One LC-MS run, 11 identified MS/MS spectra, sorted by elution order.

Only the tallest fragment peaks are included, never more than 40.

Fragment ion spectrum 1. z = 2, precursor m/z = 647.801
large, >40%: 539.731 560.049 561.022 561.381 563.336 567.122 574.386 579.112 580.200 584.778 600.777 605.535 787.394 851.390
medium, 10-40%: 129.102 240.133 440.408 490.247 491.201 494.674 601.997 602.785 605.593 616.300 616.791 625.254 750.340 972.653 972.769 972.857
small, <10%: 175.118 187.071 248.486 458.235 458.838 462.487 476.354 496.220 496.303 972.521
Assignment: DAEKTLDM(ox)AER (prob. 90%)
Fragment assignments: y1 at 175.118, b2 at 187.071, y4-CH4SO at 458.235, y8++ at 490.247, b9++ at 496.220, y6 at 750.340, y7-CH4SO at 787.394, y7 at 851.390

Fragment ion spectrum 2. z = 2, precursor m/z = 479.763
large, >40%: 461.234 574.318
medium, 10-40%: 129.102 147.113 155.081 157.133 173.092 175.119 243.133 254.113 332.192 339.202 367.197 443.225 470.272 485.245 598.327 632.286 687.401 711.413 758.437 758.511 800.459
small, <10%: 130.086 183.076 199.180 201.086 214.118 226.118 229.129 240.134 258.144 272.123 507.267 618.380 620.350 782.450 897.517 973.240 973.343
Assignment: EAAIIEGQK (prob. 99%)
Fragment assignments: y1-H2O at 129.102, y1-NH3 at 130.086, y1 at 147.113, a2 at 173.092, b2-H2O at 183.076, b2 at 201.086, int(IE) at 243.133, b3-H2O at 254.113, y2-NH3 at 258.144, b3 at 272.123, y3 at 332.192, b4-H2O at 367.197, y4-H2O at 443.225, y4 at 461.234, y5 at 574.318, y6 at 687.401, y7 at 758.437
Probable second peptide in the scan: RAQELLAR, 2+, precursor 478.78. Ions: y1 at 175.119, b4 at 485.245, b5 at 598.327, b6 at 711.413, b7 at 782.450, y7 at 800.459

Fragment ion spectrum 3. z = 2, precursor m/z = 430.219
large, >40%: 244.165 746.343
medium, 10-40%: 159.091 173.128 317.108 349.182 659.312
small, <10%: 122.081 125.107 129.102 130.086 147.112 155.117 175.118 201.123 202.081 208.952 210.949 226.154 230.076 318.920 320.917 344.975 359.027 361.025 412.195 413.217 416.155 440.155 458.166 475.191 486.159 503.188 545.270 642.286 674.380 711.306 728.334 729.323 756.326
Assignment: LSNDWPK (prob. 99%)
Fragment assignments: y1-H2O at 129.102, y1-NH3 at 130.086, y1 at 147.112, immonium W at 159.091, a2 at 173.128, b2 at 201.123, int(SN) at 202.081, y2-H2O at 226.154, int(ND) at 230.076, y2 at 244.165, int(SND) at 317.108, y3-NH3 at 413.217, int(NDW) at 416.155, int(SNDW) at 503.188, y4 at 545.270, y5-NH3 at 642.286, y5 at 659.312, y6-H2O at 728.334, y6-NH3 at 729.323, y6 at 746.343

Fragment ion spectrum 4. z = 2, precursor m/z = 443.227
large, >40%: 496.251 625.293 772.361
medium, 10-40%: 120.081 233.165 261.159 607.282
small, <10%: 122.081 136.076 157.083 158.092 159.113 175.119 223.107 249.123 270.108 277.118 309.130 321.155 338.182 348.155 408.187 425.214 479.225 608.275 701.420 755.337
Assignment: IFEASYR (prob. 99%)
Fragment assignments: immonium F at 120.081, immonium Y at 136.076, y1-NH3 at 158.092, y1 at 175.119, a2 at 233.165, int(FE-CO) at 249.123, b2 at 261.159, int(FE) at 277.118, y2-NH3 at 321.155, y2 at 338.182, int(FEA) at 348.155, y3-NH3 at 408.187, y3 at 425.214, y4-NH3 at 479.225, y4 at 496.251, y5-H2O at 607.282, y5 at 625.293, y6-NH3 at 755.337, y6 at 772.361

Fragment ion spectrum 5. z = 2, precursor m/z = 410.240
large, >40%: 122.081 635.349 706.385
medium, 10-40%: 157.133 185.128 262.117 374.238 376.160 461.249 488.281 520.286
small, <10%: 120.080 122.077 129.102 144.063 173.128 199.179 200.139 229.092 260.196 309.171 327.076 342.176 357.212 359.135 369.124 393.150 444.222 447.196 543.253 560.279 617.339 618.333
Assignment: IAFNNLK (prob. 99%)
Fragment assignments: immonium F at 120.080, y1-H2O at 129.102, a2 at 157.133, b2 at 185.128, int(NN) at 229.092, y2 at 260.196, int(FN) at 262.117, int(NNL) at 342.176, y3-NH3 at 357.212, y3 at 374.238, int(FNN) at 376.160, int(AFNN) at 447.196, y4 at 488.281, b5-NH3 at 543.253, b5 at 560.279, y5 at 635.349, y6 at 706.385

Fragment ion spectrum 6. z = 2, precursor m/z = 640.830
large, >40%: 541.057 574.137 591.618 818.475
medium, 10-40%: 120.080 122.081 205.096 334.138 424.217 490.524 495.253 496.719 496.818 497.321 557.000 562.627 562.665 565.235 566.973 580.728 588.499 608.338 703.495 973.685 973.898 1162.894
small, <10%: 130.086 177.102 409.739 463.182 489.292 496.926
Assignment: FGEEPIIANYK (prob. 99%)
Fragment assignments: immonium F at 120.080, y1-NH3 at 130.086, a2 at 177.102, b2 at 205.096, b3 at 334.138, y7++ at 409.739, y3 at 424.217, b4 at 463.182, y4 at 495.253, y5 at 608.338, y7 at 818.475

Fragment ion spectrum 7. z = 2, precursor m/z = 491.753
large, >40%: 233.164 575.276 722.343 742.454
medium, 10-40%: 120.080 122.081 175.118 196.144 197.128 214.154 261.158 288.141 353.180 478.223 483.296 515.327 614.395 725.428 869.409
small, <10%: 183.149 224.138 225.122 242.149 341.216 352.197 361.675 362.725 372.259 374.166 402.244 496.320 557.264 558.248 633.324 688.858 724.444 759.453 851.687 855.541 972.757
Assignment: LFFPSSER (prob. 99%)
Fragment assignments: immonium F at 120.080, y1 at 175.118, a2 at 233.164, b2 at 261.158, y5++ at 288.141, y6++ at 361.675, y3-NH3 at 374.166, y4 at 478.223, y5-H2O at 557.264, y5-NH3 at 558.248, y5 at 575.276, y6 at 722.343, y7 at 869.409
Probable second peptide in the scan: QIQVLNIR, 2+, precursor 492.30. Ions: b2 at 242.149, y3 at 402.244, y4 at 515.327, y5 at 614.395, y6 at 742.454, y7 at 855.541

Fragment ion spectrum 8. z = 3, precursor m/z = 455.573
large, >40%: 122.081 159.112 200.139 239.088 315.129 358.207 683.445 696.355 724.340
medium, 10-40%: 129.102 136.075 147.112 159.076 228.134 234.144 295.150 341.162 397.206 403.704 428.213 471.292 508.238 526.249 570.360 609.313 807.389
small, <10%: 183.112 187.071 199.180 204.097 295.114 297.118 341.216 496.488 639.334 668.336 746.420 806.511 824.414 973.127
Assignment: DAQLIQGLEYSK (prob. 99%)
Fragment assignments: y1-H2O at 129.102, immonium Y at 136.075, y1 at 147.112, a2 at 159.076, b2 at 187.071, y2 at 234.144, b3-H2O at 297.118, b3 at 315.129, y3 at 397.206, y7-H2O++ at 403.704, b4 at 428.213, y4-H2O at 508.238, y4 at 526.249, y5 at 639.334, y6 at 696.355, y7-NH3 at 807.389, y7 at 824.414

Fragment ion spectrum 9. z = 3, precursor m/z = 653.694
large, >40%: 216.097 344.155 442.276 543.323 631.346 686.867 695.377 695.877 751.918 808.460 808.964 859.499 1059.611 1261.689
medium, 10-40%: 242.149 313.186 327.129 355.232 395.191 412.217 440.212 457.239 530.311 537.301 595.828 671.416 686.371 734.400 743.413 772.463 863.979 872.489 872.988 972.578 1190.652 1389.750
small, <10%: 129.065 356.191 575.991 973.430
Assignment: TNQLIQAMSLSTKTPLGR (prob. 99%)
Fragment assignments: b2 at 216.097, int(QL) at 242.149, int(IQA) at 313.186, b3-NH3 at 327.129, b3 at 344.155, int(QLI) at 355.232, int(NQL) at 356.191, b4-NH3 at 440.212, y4 at 442.276, b4 at 457.239, y10++ at 530.311, y5 at 543.323, y11++ at 595.828, y12++ at 631.346, y6 at 671.416, y13-H2O++ at 686.371, y13-NH3++ at 686.867, y13++ at 695.377, y13++ isotope at 695.877, y14-NH3++ at 743.413, y14++ at 751.918, y7 at 772.463, y15++ at 808.460, y15++ isotope at 808.964, y8 at 859.499, y16-NH3++ at 863.979, y16++ at 872.489, y16++ isotope at 872.988, y9 at 972.578, y10 at 1059.611, y11 at 1190.652, y12 at 1261.689, y13 at 1389.750

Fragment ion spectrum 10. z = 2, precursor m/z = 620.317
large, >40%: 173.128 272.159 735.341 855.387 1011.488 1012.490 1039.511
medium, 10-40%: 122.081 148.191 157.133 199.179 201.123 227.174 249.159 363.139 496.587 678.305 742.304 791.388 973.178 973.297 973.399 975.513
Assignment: SIALLFM(ox)DGEK (prob. 90%)
Fragment assignments: a2 at 173.128, int(LL-CO) at 199.179, b2 at 201.123, int(LL) at 227.174, b3 at 272.159, y6-NH3++ at 363.139, y6-CH4SO at 678.305, y6 at 742.304, y7-CH4SO at 791.388, y7 at 855.387, y9-CH4SO at 975.513, y9 at 1039.511

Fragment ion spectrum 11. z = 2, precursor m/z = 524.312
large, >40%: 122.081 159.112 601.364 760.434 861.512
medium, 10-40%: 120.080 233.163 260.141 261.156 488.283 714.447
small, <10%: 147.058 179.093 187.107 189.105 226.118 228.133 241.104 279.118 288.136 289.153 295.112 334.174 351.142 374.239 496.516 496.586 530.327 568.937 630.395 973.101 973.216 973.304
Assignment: SVFLLNINK (prob. 99%)
Fragment assignments: immonium F at 120.080, a2 at 159.112, b2 at 187.107, int(LN) at 228.133, y2 at 261.156, b3 at 334.174, y3 at 374.239, y4 at 488.283, y5 at 601.364, y6 at 714.447, y7 at 861.512

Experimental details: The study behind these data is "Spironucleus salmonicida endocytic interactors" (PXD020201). This sample is of Spironucleus salmonicida origin. Sample details: extract: native anti-HA co-immunoprecipitation eluate. Proteins were cut into peptides with trypsin. The spectra were recorded on Orbitrap Fusion Lumos.